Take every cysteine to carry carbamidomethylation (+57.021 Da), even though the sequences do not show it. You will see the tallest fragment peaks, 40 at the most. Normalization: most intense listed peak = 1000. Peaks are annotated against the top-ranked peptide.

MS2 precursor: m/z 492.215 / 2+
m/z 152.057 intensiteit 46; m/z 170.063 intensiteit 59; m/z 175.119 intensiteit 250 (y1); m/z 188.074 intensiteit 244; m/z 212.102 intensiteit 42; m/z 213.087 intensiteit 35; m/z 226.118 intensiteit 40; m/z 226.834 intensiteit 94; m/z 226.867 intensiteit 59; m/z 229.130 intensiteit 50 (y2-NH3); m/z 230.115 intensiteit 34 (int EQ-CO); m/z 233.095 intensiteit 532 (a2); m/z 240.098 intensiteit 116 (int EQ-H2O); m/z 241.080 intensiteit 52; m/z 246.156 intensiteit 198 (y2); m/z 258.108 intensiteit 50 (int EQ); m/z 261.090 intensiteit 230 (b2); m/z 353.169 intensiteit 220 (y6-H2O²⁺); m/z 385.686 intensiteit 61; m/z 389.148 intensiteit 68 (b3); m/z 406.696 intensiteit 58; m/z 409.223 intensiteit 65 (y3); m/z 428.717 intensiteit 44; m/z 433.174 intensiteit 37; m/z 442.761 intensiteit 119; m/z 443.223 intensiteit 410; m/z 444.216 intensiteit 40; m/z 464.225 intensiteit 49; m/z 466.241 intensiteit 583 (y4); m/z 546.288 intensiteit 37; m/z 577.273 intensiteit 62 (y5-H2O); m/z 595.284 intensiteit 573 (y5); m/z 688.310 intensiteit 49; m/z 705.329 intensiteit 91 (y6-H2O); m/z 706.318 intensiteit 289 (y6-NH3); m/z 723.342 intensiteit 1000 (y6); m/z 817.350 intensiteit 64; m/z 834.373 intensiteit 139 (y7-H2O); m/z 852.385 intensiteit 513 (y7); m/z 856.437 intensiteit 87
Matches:
#1 MEQEGYAR | 99%
Molecular formula: C40H62N12O15S
Cleavages seen: 7 of 7
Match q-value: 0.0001
From protein: Protein FdhE (fdhE, Q8X8B9)
Species: Escherichia coli
Precursor neutral mass: 982.415 Da

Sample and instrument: Material from Escherichia coli was analysed. Conditions of this sample: material: cells. The digest was prepared with trypsin. The technique used to fragment the peptides was HCD.